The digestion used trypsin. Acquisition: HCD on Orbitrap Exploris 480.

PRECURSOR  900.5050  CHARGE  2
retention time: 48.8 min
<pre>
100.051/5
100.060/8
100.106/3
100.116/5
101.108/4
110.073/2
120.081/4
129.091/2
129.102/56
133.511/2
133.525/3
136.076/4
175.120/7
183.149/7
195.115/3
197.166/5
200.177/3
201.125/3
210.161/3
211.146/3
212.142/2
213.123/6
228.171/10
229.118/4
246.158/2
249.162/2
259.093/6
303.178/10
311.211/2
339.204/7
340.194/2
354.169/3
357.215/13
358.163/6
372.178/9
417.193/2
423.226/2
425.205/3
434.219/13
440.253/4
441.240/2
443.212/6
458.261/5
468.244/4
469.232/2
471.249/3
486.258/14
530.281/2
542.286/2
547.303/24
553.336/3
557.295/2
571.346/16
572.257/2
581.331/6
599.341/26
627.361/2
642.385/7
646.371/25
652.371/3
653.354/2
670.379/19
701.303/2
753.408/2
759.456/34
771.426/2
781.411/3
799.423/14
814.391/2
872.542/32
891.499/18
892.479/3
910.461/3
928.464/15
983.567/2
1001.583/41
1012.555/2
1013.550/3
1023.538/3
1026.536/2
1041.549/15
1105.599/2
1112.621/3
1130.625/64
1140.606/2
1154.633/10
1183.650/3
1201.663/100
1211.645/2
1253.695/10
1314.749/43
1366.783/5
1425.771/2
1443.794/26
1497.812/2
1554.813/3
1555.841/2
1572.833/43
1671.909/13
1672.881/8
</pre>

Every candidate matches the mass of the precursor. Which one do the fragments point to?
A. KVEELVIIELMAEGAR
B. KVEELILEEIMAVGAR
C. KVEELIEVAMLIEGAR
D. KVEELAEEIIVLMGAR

Choice D (KVEELAEEIIVLMGAR).

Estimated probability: 99%
Peak labels: 175.120: y(1) | 246.158: y(2) | 303.178: y(3) | 434.219: y(4) | 547.303: y(5) | 646.371: y(6) | 759.456: y(7) | 872.542: y(8) | 1001.583: y(9) | 1130.625: y(10) | 1201.663: y(11) | 1314.749: y(12) | 1443.794: y(13) | 1572.833: y(14) | 1671.909: y(15) | 228.171: b(2) | 357.215: b(3) | 486.258: b(4) | 599.341: b(5) | 670.379: b(6) | 799.423: b(7) | 928.464: b(8) | 1041.549: b(9) | 1154.633: b(10) | 1253.695: b(11) | 1366.783: b(12) | 417.193: y(4)-NH3 | 530.281: y(5)-NH3 | 983.567: y(9)-H2O | 1112.621: y(10)-H2O | 1183.650: y(11)-H2O | 1425.771: y(13)-H2O | 1554.813: y(14)-H2O | 210.161: b(2)-H2O | 211.146: b(2)-NH3 | 339.204: b(3)-H2O | 468.244: b(4)-H2O | 469.232: b(4)-NH3 | 581.331: b(5)-H2O | 652.371: b(6)-H2O | 653.354: b(6)-NH3 | 781.411: b(7)-H2O | 910.461: b(8)-H2O | 1023.538: b(9)-H2O | 101.108: a(1) | 200.177: a(2) | 458.261: a(4) | 571.346: a(5) | 642.385: a(6) | 771.426: a(7) | 1013.550: a(9) | 891.499: precursor-H2O 2+ | 201.125: int VE-CO | 229.118: int VE | 259.093: int EE | 354.169: int EEL-H2O | 358.163: int VEE | 372.178: int EEL | 443.212: int EELA | 471.249: int VEEL